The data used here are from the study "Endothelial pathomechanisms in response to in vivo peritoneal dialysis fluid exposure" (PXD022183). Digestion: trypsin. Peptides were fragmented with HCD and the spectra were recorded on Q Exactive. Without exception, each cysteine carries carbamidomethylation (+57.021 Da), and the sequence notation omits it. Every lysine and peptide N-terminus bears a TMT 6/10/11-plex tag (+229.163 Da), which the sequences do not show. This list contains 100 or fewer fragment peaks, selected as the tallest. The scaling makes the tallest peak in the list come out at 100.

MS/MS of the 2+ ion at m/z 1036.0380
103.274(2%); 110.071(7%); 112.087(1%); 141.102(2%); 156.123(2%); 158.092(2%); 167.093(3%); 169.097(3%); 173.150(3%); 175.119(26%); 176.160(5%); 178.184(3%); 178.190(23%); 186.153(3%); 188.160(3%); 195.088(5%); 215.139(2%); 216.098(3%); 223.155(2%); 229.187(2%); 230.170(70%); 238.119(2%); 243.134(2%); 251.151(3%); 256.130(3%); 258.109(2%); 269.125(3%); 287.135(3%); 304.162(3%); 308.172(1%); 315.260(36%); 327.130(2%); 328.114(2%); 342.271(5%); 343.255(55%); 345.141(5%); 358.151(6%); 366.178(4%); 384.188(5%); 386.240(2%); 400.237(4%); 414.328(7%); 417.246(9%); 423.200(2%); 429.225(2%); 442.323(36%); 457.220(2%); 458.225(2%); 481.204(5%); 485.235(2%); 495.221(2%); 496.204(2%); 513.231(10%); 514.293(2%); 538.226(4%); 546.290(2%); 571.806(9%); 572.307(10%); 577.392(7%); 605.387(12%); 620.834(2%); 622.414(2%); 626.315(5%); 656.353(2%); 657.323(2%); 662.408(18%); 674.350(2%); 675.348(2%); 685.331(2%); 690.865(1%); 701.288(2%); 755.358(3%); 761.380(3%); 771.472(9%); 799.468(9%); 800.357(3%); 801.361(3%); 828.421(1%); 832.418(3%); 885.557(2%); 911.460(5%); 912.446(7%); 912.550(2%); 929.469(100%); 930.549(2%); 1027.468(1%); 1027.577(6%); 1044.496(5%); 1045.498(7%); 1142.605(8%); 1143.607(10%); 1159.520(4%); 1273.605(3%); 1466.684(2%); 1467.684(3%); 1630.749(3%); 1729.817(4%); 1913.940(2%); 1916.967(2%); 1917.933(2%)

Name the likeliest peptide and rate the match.
IVYGHLDDPASQEIER
Chance of being right: 0.99

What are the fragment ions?
imm. H = 110.071, imm. R-NH3 = 112.087, internal PA-CO = 141.102, y1-NH3 = 158.092, internal GH-CO = 167.093, internal PA = 169.097, y1 = 175.119, internal GH = 195.088, internal EI-CO = 215.139, internal SQ = 216.098, internal HL-CO = 223.155, tag ion = 230.170, internal PAS-H2O = 238.119, internal EI = 243.134, internal HL = 251.151, internal PAS = 256.130, internal QE = 258.109, y2-NH3 = 287.135, y2 = 304.162, internal GHL = 308.172, a1 = 315.260, internal SQE-H2O = 327.130, internal DDP = 328.114, b1 = 343.255, internal SQE = 345.141, internal YGH = 358.151, internal HLD = 366.178, internal PASQ = 384.188, a2 = 414.328, y3 = 417.246, internal GHLD = 423.200, b2 = 442.323, internal VYGH = 457.220, internal SQEI = 458.225, internal HLDD = 481.204, internal PASQE = 513.231, y4 = 546.290, b8²⁺ = 571.806, b8²⁺ 13C = 572.307, a3 = 577.392, b3 = 605.387, internal PASQEI = 626.315, y5-NH3 = 657.323, b4 = 662.408, y5 = 674.350, y6 = 761.380, a5 = 771.472, b5 = 799.468, y7 = 832.418, y8-H2O = 911.460, y8-NH3 = 912.446, b6 = 912.550, y8 = 929.469, y9-NH3 = 1027.468, b7 = 1027.577, y9 = 1044.496, y9 13C = 1045.498, b8 = 1142.605, b8 13C = 1143.607, y10 = 1159.520, y13 = 1466.684, y13 13C = 1467.684